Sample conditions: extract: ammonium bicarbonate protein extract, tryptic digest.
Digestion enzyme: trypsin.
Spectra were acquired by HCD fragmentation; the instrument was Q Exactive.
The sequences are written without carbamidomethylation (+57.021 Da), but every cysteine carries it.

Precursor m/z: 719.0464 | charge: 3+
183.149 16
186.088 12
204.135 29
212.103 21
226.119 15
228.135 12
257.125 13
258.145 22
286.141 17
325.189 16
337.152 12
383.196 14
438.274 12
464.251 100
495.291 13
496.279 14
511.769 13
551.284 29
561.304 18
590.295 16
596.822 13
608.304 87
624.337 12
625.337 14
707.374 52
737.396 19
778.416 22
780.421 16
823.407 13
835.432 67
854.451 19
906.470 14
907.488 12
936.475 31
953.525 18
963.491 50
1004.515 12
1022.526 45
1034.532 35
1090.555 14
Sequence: DGLPLGAGVGGAGVAGAGAVGSPYGK, confident
Formula: C94H151N27O31
Backbone bonds with an ion: 16 of 25
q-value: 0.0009
Protein match: Immunoglobulin like and fibronectin type III domain containing 1 (IGFN1, A0A8V1A3L4)
Location: 778-803
Species: Gallus gallus
Measured neutral mass: 2154.117 Da
Order taken from the database: D1-L3, G6-A7, G8-V9, G10-G13, P23-Y24, G25-K26
Assignments: 186.09 -> internal GAG, 204.14 -> y2+, 228.14 -> internal AGV, 257.13 -> internal AGAG, 258.15 -> a3+, 286.14 -> b3+, 383.20 -> b4+, 464.25 -> y4+, 495.29 -> internal PLGAGV, 496.28 -> b5+, 551.28 -> y5+, 590.30 -> y6-H2O+, 608.30 -> y6+, 624.34 -> b7+, 707.37 -> y7+, 778.42 -> y8+, 780.42 -> b9+, 835.43 -> y9+, 906.47 -> y10+, 963.49 -> y11+, 1004.52 -> b13-H2O+, 1022.53 -> b13+, 1034.53 -> y12+